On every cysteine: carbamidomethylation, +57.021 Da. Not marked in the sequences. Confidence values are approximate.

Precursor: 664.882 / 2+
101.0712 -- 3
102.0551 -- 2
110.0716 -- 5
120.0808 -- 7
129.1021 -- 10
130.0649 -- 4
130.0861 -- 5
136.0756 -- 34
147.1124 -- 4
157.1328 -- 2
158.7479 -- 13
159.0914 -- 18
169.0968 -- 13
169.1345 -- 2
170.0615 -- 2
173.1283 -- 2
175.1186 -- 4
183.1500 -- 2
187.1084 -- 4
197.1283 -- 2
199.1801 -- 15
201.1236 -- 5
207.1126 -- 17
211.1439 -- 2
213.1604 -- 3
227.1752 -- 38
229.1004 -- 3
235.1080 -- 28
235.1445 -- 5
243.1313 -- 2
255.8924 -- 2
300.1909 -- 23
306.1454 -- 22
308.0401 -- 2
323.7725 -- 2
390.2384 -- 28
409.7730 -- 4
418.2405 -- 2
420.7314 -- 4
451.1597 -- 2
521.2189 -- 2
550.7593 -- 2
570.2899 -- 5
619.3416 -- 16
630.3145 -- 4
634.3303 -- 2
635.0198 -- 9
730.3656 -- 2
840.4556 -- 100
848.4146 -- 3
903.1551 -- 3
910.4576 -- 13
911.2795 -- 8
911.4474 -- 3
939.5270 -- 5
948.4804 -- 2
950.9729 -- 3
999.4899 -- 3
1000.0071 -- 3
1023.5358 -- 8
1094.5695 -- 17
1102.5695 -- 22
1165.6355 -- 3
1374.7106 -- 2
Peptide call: IIYVPLPDAATR
Match confidence: 0.99
PTMs: none
Elemental formula: C62H101N15O17
Matched intensity: 41%
Backbone bonds with an ion: 6 of 11
Source protein: ATPase family gene 2 protein homolog A (AFG2A, Q8NB90)
Protein's organism: Homo sapiens
Neutral mass: 1327.749 Da
Residues the ladder does not order: P5-L6, P7-D8, A9-T11
Identified fragments: 840.4556: y8; 227.1752: b2; 136.0756: immonium Y; 390.2384: b3; 199.1801: a2; 939.5270: y9; 420.7314: y8++; 630.3145: y6; 175.1186: y1; 211.1439: int PL; 418.2405: y4; 183.1500: int PL-CO; 169.1345: int VP-CO; 197.1283: int VP

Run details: This sample is of Homo sapiens origin. Sample conditions: strain: HCT116; material: cells; treatment: DSP crosslinking; extract: immunoprecipitation, on-bead tryptic digest. Enzymatic digestion was performed using trypsin. The instrument was Q Exactive Plus. The software merged each recognised isotope cluster into one peak at charge 1.